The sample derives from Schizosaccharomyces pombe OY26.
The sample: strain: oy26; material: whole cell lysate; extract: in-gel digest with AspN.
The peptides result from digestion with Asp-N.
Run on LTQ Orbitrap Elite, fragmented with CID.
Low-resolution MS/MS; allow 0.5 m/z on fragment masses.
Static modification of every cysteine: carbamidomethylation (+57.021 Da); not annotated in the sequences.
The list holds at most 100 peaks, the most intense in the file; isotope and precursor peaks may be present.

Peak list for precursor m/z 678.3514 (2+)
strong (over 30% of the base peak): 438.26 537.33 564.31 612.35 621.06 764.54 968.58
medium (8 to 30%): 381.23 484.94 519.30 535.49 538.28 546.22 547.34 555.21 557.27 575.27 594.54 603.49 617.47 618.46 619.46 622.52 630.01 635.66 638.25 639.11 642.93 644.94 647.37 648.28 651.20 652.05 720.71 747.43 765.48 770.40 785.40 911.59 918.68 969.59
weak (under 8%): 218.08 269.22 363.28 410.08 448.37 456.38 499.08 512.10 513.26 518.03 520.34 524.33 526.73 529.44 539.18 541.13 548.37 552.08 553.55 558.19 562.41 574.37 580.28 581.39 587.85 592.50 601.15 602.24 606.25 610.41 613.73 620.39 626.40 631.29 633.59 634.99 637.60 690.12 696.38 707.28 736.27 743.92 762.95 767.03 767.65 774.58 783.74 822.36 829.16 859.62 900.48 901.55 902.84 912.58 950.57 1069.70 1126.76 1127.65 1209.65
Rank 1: DNGTGFVKVGYAK (prob. 0.99)
Precursor error: +0.1 ppm | Share of listed intensity explained: 46% | Bond coverage: 10 of 12 | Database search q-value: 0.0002 | Measured neutral mass: 1354.688 Da
Peaks accounted for:
| m/z | ion |
|---|---|
| 218.08 | y2 |
| 363.28 | y3-18 |
| 381.23 | y3 |
| 438.26 | y4 |
| 484.94 | y9^2 |
| 519.30 | y5-18 |
| 535.49 | y10^2 |
| 537.33 | y5 |
| 538.28 | y5+i |
| 564.31 | y11^2 or a6 |
| 575.27 | b6-17 |
| 621.06 | y12^2 |
| 647.37 | y6-18 |
| 747.43 | y7-17 |
| 764.54 | y7 |
| 765.48 | y7+i |
| 900.48 | b9-18 |
| 901.55 | b9-17 |
| 911.59 | y8 |
| 912.58 | y8+i |
| 950.57 | y9-18 |
| 968.58 | y9 |
| 969.59 | y9+i |
| 1069.70 | y10 |
| 1209.65 | b12 |